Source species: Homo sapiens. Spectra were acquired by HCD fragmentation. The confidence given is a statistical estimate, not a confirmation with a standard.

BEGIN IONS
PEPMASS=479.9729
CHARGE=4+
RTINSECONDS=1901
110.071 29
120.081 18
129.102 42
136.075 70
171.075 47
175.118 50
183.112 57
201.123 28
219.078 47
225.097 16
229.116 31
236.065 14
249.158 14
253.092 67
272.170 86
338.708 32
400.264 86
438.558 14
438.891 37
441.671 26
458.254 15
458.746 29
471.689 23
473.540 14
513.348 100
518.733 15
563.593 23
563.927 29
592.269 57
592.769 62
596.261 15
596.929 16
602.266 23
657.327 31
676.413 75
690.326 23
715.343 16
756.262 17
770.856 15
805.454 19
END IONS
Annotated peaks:
175.118: y1+ +R
272.170: y2+ +P
400.264: y3+ +K
513.348: y4+ +I
676.413: y5+ +Y
338.708: y5++
805.454: y6+ +E
657.327: y10++
438.558: y10+++
563.593: y13+++ +MED
229.116: b2+ +LD
458.254: y7-H2O++
458.746: y7-NH3++
770.856: y12-NH3++
201.123: a2+
225.097: internal DH-CO
253.092: internal DH
110.071: H immonium
136.075: Y immonium
563.927: y13+++ M+1
Best hit: LDMEDHQDQEYIKPR
Reliability: 99%
PTMs: none | Formula: C81H125N23O29S | Mass error: -5.7 ppm | Protein: UBX domain-containing protein 2B (UBXN2B, Q14CS0) | Position in protein: 195-209 | Taxon: Homo sapiens | Order not shown by the fragments: L1-D2, M3-D5, H6-Q9